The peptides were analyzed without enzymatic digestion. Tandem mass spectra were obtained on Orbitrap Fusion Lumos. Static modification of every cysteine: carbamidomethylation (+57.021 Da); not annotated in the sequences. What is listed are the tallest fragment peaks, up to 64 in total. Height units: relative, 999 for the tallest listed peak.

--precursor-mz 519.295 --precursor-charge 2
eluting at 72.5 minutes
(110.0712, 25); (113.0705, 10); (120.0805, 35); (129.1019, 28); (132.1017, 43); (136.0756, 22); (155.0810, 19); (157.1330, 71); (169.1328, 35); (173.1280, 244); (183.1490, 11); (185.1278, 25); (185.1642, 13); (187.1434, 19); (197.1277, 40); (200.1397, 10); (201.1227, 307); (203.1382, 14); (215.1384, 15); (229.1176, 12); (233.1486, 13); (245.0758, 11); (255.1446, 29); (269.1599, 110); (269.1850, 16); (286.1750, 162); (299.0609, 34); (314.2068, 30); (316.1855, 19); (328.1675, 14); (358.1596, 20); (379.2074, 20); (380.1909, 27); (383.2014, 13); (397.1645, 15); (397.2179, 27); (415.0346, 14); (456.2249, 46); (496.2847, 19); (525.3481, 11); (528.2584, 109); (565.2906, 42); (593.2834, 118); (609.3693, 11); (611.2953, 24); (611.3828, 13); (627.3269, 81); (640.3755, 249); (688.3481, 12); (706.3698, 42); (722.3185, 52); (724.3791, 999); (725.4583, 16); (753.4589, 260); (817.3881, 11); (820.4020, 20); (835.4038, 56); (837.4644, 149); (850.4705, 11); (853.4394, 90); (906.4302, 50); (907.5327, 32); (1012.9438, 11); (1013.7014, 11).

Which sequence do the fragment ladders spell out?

With a charge of 2+, the precursor at m/z 519.295 amounts to 1036.575 Da as a neutral molecule.

Reading from the C-terminal end, the y series starts at water plus a proton (19.018):
y1 132.1017: +113.0839 = L/I
y2 269.1599: +137.0582 = H
y3 397.2179: +128.0580 = Q
y4 528.2584: +131.0405 = M
y5 627.3269: +99.0685 = V
y6 724.3791: +97.0522 = P
y7 837.4644: +113.0853 = L/I
MH+ minus the last y ion: 200.12 = perhaps L/I + S, or T + V (order unknown)

The b series goes from the N-terminus, and its starting value is a proton (1.007):
b2 201.1227: +200.1154 = perhaps L/I + S, or T + V (order unknown)
b3 314.2068: +113.0841 = L/I

Reading, N- to C-terminus: {200.1154}LPVMQHL (unresolved stretches are given as masses). Read L as L or I.

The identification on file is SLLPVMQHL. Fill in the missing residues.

200.1154: SL, 200.116 by calculation
Total: 1036.574 Da calculated, 1036.575 Da from the precursor.

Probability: 99%
Fragment matches: 110.0712 is Imm-H | 132.1017 is y1 | 169.1328 is PV-CO internal | 173.1280 is a2 | 197.1277 is PV internal | 201.1227 is b2 | 269.1599 is y2 | 314.2068 is b3 | 328.1675 is PVM internal | 379.2074 is y3-H2O | 380.1909 is y3-NH3 | 397.1645 is MQH internal | 397.2179 is y3 | 456.2249 is PVMQ internal | 528.2584 is y4 | 593.2834 is PVMQH internal | 627.3269 is y5 | 724.3791 is y6 | 837.4644 is y7